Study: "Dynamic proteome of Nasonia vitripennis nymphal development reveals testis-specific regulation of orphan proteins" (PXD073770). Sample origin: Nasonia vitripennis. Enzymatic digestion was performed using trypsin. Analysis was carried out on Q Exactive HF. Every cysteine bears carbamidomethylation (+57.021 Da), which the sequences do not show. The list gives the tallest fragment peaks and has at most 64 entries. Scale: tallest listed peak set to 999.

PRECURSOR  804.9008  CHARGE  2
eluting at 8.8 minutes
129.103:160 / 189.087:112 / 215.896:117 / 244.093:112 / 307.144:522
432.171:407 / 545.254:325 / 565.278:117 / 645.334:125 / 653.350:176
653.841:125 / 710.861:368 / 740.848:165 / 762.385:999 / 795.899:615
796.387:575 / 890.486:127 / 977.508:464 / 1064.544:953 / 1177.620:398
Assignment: STDQLSSKPTKECK 99%
Modified residues: only the fixed ones | Formula: C65H113N19O26S | Calculated monoisotopic mass: 1607.7825 Da | Precursor error: +2.8 ppm | Explained intensity: 91% | Bonds covered: 8 of 13 | Neutral mass: 1607.787 Da | Order taken from the database: S1-T2, P9-E12, C13-K14
Marked peaks: [(129.103, "y1-H2O"), (189.087, "b2"), (244.093, "internal DQ"), (307.144, "y2"), (432.171, "b4"), (545.254, "b5"), (653.350, "y11^2"), (710.861, "y12^2"), (762.385, "y6"), (795.899, "precursor-H2O^2"), (796.387, "precursor-NH3^2"), (890.486, "y7"), (977.508, "y8"), (1064.544, "y9"), (1177.620, "y10")]